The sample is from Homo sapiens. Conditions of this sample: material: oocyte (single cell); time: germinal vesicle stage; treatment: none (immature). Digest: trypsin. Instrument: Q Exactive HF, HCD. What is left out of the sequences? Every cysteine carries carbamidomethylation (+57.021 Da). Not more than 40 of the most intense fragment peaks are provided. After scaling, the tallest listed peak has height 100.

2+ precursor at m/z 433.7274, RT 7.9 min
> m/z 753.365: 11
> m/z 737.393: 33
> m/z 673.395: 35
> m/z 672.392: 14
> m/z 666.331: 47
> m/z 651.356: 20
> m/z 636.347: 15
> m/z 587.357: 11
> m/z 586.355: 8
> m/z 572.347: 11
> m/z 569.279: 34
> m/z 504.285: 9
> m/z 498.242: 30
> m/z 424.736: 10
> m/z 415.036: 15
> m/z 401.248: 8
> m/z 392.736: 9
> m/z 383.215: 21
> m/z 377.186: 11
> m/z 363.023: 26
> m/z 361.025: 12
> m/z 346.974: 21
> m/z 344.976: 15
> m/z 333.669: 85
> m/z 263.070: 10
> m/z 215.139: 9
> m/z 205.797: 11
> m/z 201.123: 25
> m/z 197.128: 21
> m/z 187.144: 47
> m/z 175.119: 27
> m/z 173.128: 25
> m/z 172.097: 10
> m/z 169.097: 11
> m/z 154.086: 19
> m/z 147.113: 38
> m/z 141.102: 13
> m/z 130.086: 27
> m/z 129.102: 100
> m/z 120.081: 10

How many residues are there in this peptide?
8 residues long.

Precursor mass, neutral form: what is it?
865.440 Da = 2 × (m/z − 1.00728).

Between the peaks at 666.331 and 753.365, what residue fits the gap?
The distance between the peaks is 87.034, which fits the residue mass of serine (S), 87.032.

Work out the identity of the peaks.
175.119 y1, 383.215 y3, 498.242 y4, 569.279 y5, 666.331 y6, 333.669 y6^2, 753.365 y7, 377.186 y7^2, 201.123 b2, 173.128 a2

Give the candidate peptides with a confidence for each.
{"ISPADAHR": "secure"}

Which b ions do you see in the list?
b2.

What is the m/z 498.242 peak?
The signal at m/z 498.242 is annotated y4: the last 4 residues (DAHR), charge 1+.